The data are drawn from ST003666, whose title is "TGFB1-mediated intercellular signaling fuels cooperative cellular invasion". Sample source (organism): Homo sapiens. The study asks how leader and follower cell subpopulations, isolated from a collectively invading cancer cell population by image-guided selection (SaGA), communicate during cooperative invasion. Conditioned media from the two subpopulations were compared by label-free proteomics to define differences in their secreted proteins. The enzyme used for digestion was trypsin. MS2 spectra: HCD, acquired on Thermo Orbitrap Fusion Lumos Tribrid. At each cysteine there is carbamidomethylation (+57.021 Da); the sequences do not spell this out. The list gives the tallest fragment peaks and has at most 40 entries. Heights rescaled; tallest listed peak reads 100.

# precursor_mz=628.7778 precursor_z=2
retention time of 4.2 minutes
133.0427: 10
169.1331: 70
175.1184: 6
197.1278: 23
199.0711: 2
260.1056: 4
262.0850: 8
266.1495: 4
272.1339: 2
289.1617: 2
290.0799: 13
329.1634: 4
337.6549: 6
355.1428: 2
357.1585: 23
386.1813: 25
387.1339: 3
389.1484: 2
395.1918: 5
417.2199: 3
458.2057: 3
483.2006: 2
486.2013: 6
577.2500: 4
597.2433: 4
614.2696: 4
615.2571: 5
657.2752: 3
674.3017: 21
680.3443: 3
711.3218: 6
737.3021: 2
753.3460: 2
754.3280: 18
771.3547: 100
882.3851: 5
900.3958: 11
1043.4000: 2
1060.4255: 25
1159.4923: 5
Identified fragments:
771.3547,y6
169.1331,a2
386.1813,y6++
1060.4255,y8
357.1585,b3
197.1278,b2
674.3017,y5
754.3280,y6-NH3
290.0799,internal-CE
900.3958,y7
133.0427,immonium C(cam)
262.0850,internal-CE-CO
486.2013,b4
337.6549,y5++
175.1184,y1
1159.4923,y9
882.3851,y7-H2O
597.2433,internal-PPCQN
577.2500,y4
329.1634,a3
260.1056,internal-VC
458.2057,a4
657.2752,y5-NH3
417.2199,y3
387.1339,internal-CEP
1043.4000,y8-NH3
289.1617,y2
483.2006,internal-PPCQ
355.1428,internal-PPC
389.1484,internal-VCE
272.1339,y2-NH3
Hits:
1) PVCEPPCQNR	99%
Elemental formula: C50H81N17O17S2
Monoisotopic mass: 1255.5438 Da
Precursor mass error: -2.2 ppm
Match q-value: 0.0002
Source protein: Latent-transforming growth factor beta-binding protein 2 (LTBP2, Q14767)
Protein's organism: Homo sapiens
Order not shown by the fragments: none